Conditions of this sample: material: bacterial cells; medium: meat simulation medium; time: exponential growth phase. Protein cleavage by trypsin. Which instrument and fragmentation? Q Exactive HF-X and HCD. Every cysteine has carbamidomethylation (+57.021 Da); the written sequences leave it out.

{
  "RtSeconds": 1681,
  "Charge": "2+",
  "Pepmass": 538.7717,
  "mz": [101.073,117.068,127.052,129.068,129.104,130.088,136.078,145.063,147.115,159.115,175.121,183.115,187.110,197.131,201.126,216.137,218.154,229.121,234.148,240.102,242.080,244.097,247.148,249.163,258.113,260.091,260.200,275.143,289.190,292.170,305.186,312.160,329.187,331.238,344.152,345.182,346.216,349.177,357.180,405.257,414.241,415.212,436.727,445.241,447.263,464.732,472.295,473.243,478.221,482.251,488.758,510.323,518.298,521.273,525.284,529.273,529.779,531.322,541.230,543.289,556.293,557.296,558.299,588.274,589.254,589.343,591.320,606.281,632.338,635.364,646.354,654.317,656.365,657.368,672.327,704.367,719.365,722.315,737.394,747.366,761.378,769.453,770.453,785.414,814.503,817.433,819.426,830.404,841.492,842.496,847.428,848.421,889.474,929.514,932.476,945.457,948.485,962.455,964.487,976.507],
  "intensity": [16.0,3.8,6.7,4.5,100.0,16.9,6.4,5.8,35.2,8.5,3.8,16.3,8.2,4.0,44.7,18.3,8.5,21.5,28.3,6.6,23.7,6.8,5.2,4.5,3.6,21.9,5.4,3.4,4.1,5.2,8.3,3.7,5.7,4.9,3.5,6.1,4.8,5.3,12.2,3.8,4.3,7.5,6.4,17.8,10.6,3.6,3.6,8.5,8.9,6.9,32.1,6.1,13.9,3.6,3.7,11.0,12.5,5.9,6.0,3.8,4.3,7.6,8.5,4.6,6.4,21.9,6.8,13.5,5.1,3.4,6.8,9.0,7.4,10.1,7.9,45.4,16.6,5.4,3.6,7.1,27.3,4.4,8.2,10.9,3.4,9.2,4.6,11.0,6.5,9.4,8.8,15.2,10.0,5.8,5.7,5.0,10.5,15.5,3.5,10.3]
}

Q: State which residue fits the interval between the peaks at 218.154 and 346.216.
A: The spacing comes out at 128.062. That corresponds to glutamine (Q), residue mass 128.059.

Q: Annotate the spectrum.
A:
101.073,immonium Q
117.068,a2
127.052,b2-H2O
129.104,y1-H2O
130.088,y1-NH3
145.063,b2
147.115,y1
201.126,y2-NH3
218.154,y2
242.080,b3-H2O
258.113,int DAA
260.091,b3
329.187,y3-NH3
344.152,int DLD
346.216,y3
447.263,y4
518.298,y5
541.230,b6-H2O
589.343,y6
704.367,y7
932.476,y9

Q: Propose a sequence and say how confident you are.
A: {"GSDLDAATQAK": "secure, 98%"}
Likely co-fragmented peptide: LDQLQEDSK/2 at m/z 538.27, with b2 229.121, y2 234.148, y3 349.177, b3 357.180, y4 478.221, y5 606.281, y6 719.365, y7 847.428, y8 962.455